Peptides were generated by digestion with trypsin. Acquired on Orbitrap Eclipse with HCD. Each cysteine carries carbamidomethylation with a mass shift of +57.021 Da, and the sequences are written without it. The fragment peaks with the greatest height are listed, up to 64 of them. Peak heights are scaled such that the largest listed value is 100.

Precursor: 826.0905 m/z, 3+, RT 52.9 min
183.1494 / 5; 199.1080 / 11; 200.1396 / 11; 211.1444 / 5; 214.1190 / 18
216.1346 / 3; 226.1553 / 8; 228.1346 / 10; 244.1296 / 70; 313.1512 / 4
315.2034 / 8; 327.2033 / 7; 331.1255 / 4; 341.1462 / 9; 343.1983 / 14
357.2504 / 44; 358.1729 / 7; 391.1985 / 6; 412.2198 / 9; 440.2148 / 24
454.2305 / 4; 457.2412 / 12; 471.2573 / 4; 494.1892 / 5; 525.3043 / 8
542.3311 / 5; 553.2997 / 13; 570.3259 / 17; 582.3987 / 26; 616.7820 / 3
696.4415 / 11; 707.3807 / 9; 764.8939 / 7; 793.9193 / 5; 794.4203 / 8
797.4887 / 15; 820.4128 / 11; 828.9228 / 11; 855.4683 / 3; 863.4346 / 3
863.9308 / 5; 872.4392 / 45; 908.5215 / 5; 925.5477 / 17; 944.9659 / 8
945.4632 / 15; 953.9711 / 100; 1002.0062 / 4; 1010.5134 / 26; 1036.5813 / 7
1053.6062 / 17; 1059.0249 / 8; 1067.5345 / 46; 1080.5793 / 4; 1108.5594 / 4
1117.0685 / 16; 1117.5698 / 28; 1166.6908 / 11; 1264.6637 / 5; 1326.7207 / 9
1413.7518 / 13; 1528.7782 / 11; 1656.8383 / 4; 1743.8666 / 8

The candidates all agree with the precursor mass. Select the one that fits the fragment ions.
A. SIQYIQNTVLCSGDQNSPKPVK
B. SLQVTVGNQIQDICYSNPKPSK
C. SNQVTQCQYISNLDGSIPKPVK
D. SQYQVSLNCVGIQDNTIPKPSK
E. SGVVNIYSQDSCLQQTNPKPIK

Select E (SGVVNIYSQDSCLQQTNPKPIK). Looking at matched b and y ions, we get 5 for A, 0 for B, 1 for C, 0 for D and 25 for E.

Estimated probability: 99%
Annotated peaks: 953.9711 [y16^2], 244.1296 [b3], 1067.5345 [y18^2], 872.4392 [y15^2], 357.2504 [y3], 1117.5698 [y19^2 M+1], 582.3987 [y5], 1010.5134 [y17^2], 440.2148 [b5-17], 214.1190 [internal VN], 570.3259 [b6], 1053.6062 [y9], 925.5477 [y8], 1117.0685 [y19^2], 797.4887 [y7], 945.4632 [y16-17^2], 343.1983 [b4], 553.2997 [b6-17], 1413.7518 [y12], 457.2412 [b5], 696.4415 [y6], 1528.7782 [y13], 828.9228 [y14^2], 200.1396 [internal NI-28], 820.4128 [b8], 1166.6908 [y10], 228.1346 [internal NI], 1326.7207 [y11], 707.3807 [y12^2], 944.9659 [y16-18^2], 226.1553 [internal PK], 1059.0249 [y18-17^2], 315.2034 [a4], 1743.8666 [y15], 764.8939 [y13^2], 327.2033 [internal VNI], 1036.5813 [y9-17], 358.1729 [internal QQT], 391.1985 [internal NIY], 863.9308 [y15-17^2], 908.5215 [y8-17], 494.1892 [internal YSQD], 183.1494 [internal PI-28], 542.3311 [a6], 211.1444 [internal PI], 471.2573 [internal LQQT], 313.1512 [internal TNP], 331.1255 [internal SQD], 1656.8383 [y14], 1108.5594 [y19-17^2], 1002.0062 [y17-17^2], 863.4346 [y15-18^2], 216.1346 [a3]